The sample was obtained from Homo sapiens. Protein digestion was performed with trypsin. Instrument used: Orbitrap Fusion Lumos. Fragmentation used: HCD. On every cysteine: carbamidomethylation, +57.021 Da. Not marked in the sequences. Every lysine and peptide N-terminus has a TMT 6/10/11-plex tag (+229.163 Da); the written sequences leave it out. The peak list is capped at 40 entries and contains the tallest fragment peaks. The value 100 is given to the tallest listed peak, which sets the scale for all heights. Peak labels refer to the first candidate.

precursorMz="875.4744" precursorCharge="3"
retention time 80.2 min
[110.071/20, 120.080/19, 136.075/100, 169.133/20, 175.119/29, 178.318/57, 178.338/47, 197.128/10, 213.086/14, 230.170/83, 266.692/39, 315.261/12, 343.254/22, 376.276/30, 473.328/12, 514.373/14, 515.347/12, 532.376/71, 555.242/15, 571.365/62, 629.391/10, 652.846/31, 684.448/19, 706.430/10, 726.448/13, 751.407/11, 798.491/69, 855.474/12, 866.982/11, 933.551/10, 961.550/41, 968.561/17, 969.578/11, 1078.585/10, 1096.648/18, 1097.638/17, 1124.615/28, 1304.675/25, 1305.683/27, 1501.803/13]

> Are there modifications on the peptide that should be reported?
Yes. Modification entry: deamidation on N16.

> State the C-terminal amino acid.
Arginine, i.e. R.

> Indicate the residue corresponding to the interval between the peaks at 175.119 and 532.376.
The residue mass of lysine (K) with a TMT 6/10/11-plex tag is 357.258, which matches the gap of 357.257.

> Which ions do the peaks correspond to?
175.119: y1 +R, 532.376: y2 +K, 266.692: y2++, 1078.585: y7, 1304.675: y9 +PE, 652.846: y9++, 343.254: b1 +I, 571.365: b3 +ID, 684.448: b4 +I, 798.491: b5 +N, 961.550: b6 +Y, 1124.615: b7 +Y, 515.347: y2-NH3, 629.391: y3-H2O, 315.261: a1, 169.133: internal-PV-CO, 197.128: internal-PV, 136.075: immonium Y, 230.170: whole tag, 1305.683: y9 isotope

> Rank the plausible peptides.
* IIDINYYPVPEACLSN[+0.9840]KR (0.99)